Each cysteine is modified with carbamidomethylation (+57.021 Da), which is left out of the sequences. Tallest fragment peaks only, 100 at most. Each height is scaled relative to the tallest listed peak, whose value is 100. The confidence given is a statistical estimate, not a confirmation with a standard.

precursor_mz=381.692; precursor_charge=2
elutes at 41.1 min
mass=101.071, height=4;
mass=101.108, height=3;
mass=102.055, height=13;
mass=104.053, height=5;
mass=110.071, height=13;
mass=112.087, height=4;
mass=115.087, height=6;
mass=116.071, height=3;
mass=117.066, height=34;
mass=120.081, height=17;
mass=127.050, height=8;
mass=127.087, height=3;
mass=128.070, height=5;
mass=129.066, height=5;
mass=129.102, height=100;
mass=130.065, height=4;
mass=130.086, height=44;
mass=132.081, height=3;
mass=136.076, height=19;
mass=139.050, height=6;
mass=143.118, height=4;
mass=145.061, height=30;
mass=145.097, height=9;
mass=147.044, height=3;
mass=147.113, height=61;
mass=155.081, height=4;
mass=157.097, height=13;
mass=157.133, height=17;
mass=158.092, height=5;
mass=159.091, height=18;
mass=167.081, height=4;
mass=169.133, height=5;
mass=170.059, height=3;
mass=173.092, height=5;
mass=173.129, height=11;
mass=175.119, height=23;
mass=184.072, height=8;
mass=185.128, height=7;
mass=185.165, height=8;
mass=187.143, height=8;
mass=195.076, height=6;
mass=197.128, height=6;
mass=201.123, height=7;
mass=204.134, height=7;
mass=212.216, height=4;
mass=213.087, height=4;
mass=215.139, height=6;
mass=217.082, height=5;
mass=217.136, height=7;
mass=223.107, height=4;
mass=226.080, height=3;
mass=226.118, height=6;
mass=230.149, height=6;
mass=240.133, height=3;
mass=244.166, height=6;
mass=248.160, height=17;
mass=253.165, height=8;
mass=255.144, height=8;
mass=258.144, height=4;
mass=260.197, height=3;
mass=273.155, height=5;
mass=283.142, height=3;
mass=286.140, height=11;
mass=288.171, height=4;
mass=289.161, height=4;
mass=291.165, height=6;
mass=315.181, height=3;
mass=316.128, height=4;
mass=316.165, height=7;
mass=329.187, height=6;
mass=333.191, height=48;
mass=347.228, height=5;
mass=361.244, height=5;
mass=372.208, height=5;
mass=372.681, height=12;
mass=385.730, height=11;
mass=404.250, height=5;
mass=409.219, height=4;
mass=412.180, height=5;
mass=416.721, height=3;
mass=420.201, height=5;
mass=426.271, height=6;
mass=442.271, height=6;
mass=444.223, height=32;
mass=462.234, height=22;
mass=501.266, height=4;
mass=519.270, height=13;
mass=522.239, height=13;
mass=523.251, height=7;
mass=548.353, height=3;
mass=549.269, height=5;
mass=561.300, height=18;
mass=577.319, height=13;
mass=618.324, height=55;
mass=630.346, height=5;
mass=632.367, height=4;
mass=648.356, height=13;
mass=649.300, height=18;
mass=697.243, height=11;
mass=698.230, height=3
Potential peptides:
1) GSGVEWK - 0.98
Mods: none
Elemental formula: C34H51N9O11
Monoisotopic mass: 761.3708 Da
Intensity explained: 49%
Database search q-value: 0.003
Taxon: Mus musculus
Measured neutral mass: 761.369 Da
Marked peaks: 101.11 = K immonium, 102.06 = E immonium, 117.07 = a2, 127.05 = b2-H2O, 129.10 = y1-H2O, 130.09 = y1-NH3, 145.06 = b2, 147.11 = y1, 159.09 = W immonium, 184.07 = b3-H2O, 283.14 = b4-H2O, 286.14 = internal GVE, 315.18 = y2-H2O, 316.17 = y2-NH3, 333.19 = y2, 412.18 = b5-H2O, 444.22 = y3-H2O, 462.23 = y3, 561.30 = y4, 618.32 = y5

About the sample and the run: The sample was taken from Mus musculus. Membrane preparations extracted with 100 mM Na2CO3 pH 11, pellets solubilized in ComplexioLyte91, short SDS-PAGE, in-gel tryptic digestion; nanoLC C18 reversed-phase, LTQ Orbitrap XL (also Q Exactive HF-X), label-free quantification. The sample: genotype: wild type; material: lung; extract: integral membrane fraction (carbonate-extracted); time: adult. Peptides were produced with trypsin as the protease.